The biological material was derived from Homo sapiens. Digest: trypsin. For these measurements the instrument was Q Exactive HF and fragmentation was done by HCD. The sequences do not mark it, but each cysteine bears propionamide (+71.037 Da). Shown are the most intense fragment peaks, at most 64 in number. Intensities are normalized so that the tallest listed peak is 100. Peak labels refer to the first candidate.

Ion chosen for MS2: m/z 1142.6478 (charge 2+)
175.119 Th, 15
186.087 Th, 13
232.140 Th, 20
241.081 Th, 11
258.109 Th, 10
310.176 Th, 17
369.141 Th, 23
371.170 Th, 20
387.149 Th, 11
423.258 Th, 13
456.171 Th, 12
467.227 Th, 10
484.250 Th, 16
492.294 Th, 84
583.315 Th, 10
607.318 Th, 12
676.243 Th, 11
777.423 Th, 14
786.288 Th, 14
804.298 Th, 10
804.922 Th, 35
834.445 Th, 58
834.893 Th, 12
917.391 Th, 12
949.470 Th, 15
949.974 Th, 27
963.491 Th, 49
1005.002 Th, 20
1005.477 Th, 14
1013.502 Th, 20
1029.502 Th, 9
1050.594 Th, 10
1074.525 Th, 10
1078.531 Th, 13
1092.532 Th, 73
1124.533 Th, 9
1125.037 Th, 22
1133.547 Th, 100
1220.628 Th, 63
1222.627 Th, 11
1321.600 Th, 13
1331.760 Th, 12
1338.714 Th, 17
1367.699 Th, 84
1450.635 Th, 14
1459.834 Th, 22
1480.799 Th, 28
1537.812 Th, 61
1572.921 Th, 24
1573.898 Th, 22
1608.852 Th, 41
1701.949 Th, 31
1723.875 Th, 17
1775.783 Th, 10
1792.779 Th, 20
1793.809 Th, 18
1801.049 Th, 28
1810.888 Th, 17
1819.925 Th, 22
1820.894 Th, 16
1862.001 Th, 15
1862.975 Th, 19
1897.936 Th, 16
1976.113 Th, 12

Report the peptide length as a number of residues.
A total of 20 residues.

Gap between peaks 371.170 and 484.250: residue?
Gap: 113.080 | Match: leucine or isoleucine (L/I) | Residue mass: 113.084

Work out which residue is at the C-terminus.
Lysine (K)

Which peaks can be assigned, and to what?
186.087 is b2, 310.176 is y2, 371.170 is b4, 423.258 is y3, 467.227 is b5-NH3, 484.250 is b5, 583.315 is b6, 1331.760 is y11, 1338.714 is b12, 1459.834 is y12, 1572.921 is y13, 1701.949 is y14, 1801.049 is y15, 1862.001 is b17

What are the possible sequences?
GQNALVELQTQRPIALELYK (90%)

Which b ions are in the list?
b2, b4, b5, b6, b12 and b17.